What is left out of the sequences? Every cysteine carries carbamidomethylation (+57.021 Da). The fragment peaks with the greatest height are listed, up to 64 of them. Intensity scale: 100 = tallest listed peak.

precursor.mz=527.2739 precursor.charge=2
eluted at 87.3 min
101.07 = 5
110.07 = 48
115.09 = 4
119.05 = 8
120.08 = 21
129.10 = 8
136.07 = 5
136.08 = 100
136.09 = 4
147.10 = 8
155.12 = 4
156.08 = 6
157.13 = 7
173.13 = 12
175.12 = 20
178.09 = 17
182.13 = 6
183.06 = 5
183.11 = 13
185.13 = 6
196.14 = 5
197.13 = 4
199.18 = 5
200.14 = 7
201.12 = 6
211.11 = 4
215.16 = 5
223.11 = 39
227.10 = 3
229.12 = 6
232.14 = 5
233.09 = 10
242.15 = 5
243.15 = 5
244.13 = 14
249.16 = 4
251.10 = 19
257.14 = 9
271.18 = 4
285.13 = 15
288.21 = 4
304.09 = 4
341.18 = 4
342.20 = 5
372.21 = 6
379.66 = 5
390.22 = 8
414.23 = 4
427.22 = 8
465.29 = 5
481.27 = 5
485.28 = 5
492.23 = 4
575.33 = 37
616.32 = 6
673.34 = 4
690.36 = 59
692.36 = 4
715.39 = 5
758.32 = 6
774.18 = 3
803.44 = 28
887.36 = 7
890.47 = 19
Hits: {"YSLN[Deamidated]GMVLR": "confident, 99%"}
Theoretical neutral mass: 1052.5325 Da | Precursor mass error: +0.7 ppm | Matched intensity: 53% | Bonds covered: 6 of 8 | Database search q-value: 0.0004 | Protein's organism: Chlamydomonas reinhardtii
Annotation: 136.08 imm. Y | 690.36 y_6 | 223.11 a_2 | 575.33 y_5 | 803.44 y_7 | 175.12 y_1 | 890.47 y_8 | 251.10 b_2 | 183.11 int SL-H2O | 173.13 int SL-CO | 233.09 b_2-H2O | 229.12 int LN[Deamidated] | 201.12 int SL | 288.21 y_2 | 271.18 y_2-NH3 | 673.34 y_6-NH3 | 304.09 int N[Deamidated]GM

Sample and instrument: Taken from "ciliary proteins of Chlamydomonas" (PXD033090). Species of origin: Chlamydomonas reinhardtii. Sample conditions: strain: 21gr (CC-1690, mt+); genotype: wild type; material: cilia. Digestion was done with trypsin. Data were collected with HCD fragmentation on Q Exactive HF.